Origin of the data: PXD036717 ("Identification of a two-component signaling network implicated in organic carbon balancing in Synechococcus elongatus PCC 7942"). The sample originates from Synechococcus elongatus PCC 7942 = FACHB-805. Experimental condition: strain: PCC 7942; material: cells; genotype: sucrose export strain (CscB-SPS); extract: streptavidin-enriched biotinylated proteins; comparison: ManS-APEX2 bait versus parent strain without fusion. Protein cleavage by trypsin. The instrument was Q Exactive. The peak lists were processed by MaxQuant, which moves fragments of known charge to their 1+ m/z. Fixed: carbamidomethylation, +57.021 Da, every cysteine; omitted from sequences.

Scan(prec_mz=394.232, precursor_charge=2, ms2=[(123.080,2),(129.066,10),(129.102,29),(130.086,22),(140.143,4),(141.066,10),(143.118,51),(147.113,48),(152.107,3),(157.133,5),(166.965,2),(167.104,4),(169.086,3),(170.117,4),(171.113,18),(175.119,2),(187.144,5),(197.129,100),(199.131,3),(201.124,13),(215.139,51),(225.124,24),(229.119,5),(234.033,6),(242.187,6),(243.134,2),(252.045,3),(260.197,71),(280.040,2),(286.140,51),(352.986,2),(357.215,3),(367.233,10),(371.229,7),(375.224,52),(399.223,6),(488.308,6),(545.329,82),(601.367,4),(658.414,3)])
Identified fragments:
mz,ion
147.113,y1+ +K
260.197,y2+ +L
375.224,y3+ +D
488.308,y4+ +I
545.329,y5+ +G
658.414,y6+ +L
243.134,b2+ +EL
129.102,y1-H2O+
130.086,y1-NH3+
242.187,y2-H2O+
357.215,y3-H2O+
225.124,b2-H2O+
215.139,a2+
143.118,int(LG-CO)
171.113,int(LG)
201.124,int(ID-CO)
229.119,int(ID)
286.140,int(GID)
399.223,int(LGID)
Best match: ELGIDLK (prob. 99%)
Chemical formula: C35H62N8O12; Calculated mass: 786.4487 Da; Share of listed intensity explained: 74%; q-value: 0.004; Protein: Large ribosomal subunit protein bL28 (rpmB, Q31S95); Position in protein: 70-76; Neutral mass: 786.449 Da; Residues the ladder does not order: none